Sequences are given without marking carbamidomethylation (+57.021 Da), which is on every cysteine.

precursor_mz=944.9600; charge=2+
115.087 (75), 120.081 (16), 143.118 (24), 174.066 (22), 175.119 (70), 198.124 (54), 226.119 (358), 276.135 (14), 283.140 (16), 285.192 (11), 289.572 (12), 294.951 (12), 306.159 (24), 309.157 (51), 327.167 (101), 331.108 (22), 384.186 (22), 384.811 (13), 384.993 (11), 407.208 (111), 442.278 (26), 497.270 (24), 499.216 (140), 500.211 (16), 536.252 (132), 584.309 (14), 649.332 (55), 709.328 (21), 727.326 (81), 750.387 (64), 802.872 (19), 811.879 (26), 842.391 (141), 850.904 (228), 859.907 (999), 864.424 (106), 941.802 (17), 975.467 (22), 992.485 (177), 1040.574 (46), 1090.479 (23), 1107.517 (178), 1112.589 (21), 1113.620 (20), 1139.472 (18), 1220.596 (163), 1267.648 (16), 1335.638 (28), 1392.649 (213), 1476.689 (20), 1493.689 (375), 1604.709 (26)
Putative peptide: GLPQTGDLDQNTIETMR
Confidence: 99%
PTMs: none
Calculated mass: 1887.8996 Da
Mass error: +3.1 ppm
Bond coverage: 14 of 16
Source protein: 72 kDa type IV collagenase (MMP2, P08253)
Residues: 82-98
Protein's organism: Homo sapiens
Precursor neutral mass: 1887.905 Da
Annotated peaks:
ion	m/z
y1	175.119
y2	306.159
y3	407.208
y4	536.252
y5	649.332
y6	750.387
y7	864.424
y8	992.485
y9	1107.517
y10	1220.596
y11	1335.638
y12	1392.649
y13	1493.689
y15^2	859.907
b5	497.270
y8-NH3	975.467
y9-NH3	1090.479
y13-NH3	1476.689
y14-NH3	1604.709
y14-NH3^2	802.872
y15-H2O^2	850.904
a2	143.118
int PQ-CO	198.124
int PQ	226.119
int PQT-H2O	309.157
int PQT	327.167
int PQTG	384.186
int PQTGD	499.216

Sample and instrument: Sample from Homo sapiens. MS/MS fragmentation: HCD.